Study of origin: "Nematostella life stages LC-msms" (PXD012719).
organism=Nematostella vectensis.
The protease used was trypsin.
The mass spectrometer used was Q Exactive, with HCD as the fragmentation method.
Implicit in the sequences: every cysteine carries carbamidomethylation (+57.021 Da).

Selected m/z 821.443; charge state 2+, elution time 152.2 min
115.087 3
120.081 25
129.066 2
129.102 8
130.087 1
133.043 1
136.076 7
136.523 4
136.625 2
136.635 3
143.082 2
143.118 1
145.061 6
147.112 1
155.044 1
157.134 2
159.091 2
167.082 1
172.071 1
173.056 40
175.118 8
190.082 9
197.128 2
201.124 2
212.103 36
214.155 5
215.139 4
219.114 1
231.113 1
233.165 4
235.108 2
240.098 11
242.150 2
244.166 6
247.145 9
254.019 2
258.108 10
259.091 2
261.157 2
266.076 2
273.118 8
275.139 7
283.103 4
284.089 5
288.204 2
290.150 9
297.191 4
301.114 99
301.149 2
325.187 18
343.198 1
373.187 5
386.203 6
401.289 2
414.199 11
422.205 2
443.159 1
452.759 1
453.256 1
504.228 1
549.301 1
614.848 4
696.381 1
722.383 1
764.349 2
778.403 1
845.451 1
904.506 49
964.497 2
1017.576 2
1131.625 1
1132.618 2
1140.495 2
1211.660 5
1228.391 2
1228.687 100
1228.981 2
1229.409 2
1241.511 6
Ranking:
1. (+43.01)-EQIPNIPFQMLLR (highly likely, 90%)
Mods: carbamylation on the N-terminus; Monoisotopic mass: 1640.8708 Da; Share of listed intensity explained: 73%; Bonds covered: 9 of 12
Fragment assignments:
120.081,Imm-F
145.061,a1
173.056,b1
175.118,y1
212.103,int PN
214.155,int QI-CO
242.150,int QI
273.118,a2
283.103,b2-H2O
284.089,b2-NH3
288.204,y2
301.114,b2
325.187,int IPN
373.187,int PFQ
386.203,a3
401.289,y3
414.199,b3
452.759,y7^2
504.228,int PFQM
614.848,y10^2
904.506,y7
964.497,b8-H2O
1017.576,y8
1131.625,y9
1211.660,y10-NH3
1228.687,y10